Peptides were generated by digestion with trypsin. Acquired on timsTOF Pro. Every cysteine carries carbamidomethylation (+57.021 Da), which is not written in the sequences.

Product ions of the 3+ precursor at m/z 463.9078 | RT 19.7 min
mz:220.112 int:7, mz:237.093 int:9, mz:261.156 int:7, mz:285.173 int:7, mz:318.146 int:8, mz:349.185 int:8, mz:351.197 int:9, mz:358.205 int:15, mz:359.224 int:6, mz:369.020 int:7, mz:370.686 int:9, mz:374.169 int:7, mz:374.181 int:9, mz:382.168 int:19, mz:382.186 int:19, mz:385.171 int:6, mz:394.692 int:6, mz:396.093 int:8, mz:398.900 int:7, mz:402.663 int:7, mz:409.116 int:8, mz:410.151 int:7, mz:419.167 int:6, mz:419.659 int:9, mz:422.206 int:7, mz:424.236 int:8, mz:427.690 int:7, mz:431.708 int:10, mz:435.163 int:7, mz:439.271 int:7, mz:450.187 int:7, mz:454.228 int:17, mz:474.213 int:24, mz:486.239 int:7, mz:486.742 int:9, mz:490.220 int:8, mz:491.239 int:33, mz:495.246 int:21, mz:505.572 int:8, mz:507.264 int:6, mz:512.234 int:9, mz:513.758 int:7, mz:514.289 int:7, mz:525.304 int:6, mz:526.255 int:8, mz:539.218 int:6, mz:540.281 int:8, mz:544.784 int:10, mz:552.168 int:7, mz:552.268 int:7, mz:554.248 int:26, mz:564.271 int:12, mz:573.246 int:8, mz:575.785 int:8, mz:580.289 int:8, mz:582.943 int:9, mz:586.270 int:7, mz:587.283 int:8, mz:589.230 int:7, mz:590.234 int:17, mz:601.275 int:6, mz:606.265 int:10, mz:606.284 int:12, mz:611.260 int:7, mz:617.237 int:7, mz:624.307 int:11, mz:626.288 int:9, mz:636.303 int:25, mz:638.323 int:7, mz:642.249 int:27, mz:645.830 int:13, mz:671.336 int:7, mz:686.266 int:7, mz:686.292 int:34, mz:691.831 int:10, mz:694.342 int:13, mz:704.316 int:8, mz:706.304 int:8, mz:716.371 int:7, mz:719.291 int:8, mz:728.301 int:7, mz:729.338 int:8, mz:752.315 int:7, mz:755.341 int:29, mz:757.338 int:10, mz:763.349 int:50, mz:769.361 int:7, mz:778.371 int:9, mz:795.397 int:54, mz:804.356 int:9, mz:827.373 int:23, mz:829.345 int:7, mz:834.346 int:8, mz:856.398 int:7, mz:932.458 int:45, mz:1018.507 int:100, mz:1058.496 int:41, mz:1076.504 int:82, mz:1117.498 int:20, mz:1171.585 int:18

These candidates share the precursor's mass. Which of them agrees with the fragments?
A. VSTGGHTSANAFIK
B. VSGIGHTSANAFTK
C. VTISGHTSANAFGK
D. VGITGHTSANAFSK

Option C. Matches among the b and y ions: 1 for A, 1 for B, 7 for C and 1 for D.

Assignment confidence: 99%
Matched peaks:
ion	m/z
y_3	351.197
y_10-H2O++	486.239
y_10++	495.246
y_13++	645.830
y_7	694.342
y_8-NH3	778.371
y_8	795.397
y_9	932.458
y_11-H2O	1058.496
y_11	1076.504
y_12-H2O	1171.585